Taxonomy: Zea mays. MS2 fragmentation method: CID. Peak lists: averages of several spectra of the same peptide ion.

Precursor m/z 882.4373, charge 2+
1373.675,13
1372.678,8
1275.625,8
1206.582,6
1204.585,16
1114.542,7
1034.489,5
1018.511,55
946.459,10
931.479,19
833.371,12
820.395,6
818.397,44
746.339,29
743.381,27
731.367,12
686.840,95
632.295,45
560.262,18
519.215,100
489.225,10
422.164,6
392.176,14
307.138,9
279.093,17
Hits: {"YDLPAWSISVLPDC(cam)K": "near certain"}
Molecular formula: C81H122N18O24S | Calculated mass: 1762.8600 Da | Bonds covered: 12 of 14 | Residues the ladder does not order: Y1-D2, C14-K15
What each peak is:
m/z 279.093: b2
m/z 307.138: y2
m/z 392.176: b3
m/z 422.164: y3
m/z 489.225: b4
m/z 519.215: y4
m/z 560.262: b5
m/z 632.295: y5
m/z 686.840: y12²⁺
m/z 731.367: y6
m/z 743.381: y13²⁺
m/z 746.339: b6
m/z 818.397: y7
m/z 833.371: b7
m/z 931.479: y8
m/z 946.459: b8
m/z 1018.511: y9
m/z 1114.542: b10-H2O
m/z 1204.585: y10
m/z 1275.625: y11
m/z 1372.678: y12
m/z 1373.675: y12 isotope